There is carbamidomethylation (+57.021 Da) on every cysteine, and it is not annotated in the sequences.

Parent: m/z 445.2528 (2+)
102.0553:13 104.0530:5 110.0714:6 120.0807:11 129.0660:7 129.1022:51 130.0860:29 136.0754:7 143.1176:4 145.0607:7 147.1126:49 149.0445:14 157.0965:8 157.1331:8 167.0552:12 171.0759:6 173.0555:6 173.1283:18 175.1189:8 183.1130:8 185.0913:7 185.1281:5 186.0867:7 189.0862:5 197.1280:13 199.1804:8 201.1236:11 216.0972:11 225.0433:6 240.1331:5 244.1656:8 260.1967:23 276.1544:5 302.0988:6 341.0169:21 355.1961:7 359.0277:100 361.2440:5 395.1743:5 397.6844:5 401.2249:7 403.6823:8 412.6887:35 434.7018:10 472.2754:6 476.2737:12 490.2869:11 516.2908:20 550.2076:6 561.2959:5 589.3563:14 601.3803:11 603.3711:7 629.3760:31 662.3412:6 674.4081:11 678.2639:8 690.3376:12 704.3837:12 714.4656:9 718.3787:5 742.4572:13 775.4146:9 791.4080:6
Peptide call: TNALETLK (0.99)
Mods: none | Calculated mass: 888.4916 Da | Precursor mass error: -0.7 ppm | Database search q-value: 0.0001 | Stretches of unproven order: T1-N2
Fragment annotation: [(129.1022, "y1-H2O"), (147.1126, "y1"), (130.0860, "y1-NH3"), (260.1967, "y2"), (102.0553, "imm. E"), (674.4081, "y6"), (216.0972, "b2"), (490.2869, "y4"), (603.3711, "y5"), (472.2754, "y4-H2O"), (361.2440, "y3")]

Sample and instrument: The protease here was trypsin. The experiment used HCD for fragmentation.